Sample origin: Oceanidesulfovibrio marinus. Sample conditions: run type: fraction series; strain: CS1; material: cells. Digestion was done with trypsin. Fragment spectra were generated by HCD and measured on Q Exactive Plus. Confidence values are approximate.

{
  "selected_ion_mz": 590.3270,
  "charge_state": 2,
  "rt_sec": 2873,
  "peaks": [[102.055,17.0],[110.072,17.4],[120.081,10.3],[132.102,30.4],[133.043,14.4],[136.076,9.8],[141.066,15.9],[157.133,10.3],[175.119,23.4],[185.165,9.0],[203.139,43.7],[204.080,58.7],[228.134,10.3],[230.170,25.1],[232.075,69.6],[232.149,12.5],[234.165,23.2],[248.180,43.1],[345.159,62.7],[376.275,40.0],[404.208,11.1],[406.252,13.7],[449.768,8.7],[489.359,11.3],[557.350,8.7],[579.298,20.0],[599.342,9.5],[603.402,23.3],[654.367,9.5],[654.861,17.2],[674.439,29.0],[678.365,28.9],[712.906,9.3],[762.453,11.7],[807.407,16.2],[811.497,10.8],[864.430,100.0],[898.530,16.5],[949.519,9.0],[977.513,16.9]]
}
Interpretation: (tmt)-YEGVEGLAL
Confidence: 99%
Mods: a TMT 6/10/11-plex tag on the N-terminus | Error: +0.7 ppm | Share of listed intensity explained: 34% | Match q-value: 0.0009 | Protein match: Leucine-binding protein domain-containing protein (DQK91_20595, A0A6P1ZBK3) | Position in protein: 280-288 | Cleavage: one end was not made by the enzyme
Assignments: 102.055 is imm(E), 132.102 is y1+, 136.076 is imm(Y), 203.139 is y2+, 230.170 is intact tag, 579.298 is b3+, 678.365 is b4+, 807.407 is b5+, 864.430 is b6+, 949.519 is a7+, 977.513 is b7+